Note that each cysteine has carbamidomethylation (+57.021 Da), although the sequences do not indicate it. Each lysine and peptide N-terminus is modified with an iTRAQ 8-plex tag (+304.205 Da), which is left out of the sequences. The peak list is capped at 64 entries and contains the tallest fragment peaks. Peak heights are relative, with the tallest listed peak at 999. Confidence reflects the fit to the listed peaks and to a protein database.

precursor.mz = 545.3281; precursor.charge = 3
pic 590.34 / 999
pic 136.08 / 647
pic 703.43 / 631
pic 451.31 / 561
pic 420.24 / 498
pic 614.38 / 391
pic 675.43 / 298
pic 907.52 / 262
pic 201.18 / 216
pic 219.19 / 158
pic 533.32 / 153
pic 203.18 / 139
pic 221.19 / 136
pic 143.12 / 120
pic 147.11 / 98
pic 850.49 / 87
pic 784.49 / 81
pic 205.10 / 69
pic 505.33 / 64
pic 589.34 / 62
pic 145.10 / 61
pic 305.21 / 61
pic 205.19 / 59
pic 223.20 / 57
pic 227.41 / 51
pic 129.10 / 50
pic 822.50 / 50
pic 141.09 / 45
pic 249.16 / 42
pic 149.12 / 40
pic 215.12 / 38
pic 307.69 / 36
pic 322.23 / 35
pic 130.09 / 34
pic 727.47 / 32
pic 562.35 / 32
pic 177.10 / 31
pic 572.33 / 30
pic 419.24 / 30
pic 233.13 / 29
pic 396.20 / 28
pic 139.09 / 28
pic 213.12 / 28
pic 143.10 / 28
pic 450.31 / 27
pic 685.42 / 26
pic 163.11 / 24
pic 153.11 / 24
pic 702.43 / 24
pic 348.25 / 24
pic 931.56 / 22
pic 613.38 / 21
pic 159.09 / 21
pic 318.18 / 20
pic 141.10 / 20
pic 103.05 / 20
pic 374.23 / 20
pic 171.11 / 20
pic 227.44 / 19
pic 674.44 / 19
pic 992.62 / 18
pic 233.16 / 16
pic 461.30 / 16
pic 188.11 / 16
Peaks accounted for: imm(Y) = 136.08, internal LG-CO = 143.12, internal LG = 171.11, internal FG-CO = 177.10, internal FG = 205.10, y2^2 = 307.69, internal GLF = 318.18, b1 = 420.24, y1 = 451.31, a2 = 505.33, b2 = 533.32, a3 = 562.35, b3-H2O = 572.33, b3 = 590.34, y2 = 614.38, a4 = 675.43, b4-H2O = 685.42, b4 = 703.43, y3 = 727.47, y4 = 784.49, a5 = 822.50, b5 = 850.49, b6 = 907.52, y5 = 931.56
Proposed sequence: DLGLFGLYK [99%]
Modified residues: only the fixed ones
Calculated mass: 1632.9701 Da
Mass error: -4.6 ppm
Cleavages seen: 8 of 8
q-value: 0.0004
Observed mass: 1632.962 Da

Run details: Organism(s): Capra hircus. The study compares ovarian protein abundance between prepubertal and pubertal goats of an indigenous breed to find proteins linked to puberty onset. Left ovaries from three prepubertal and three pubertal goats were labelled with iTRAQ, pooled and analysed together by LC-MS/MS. The sample: strain: Anhui white goat; material: ovary; itraq mix: prepubertal and pubertal ovaries. Protein cleavage by trypsin. Instrument | Q Exactive HF.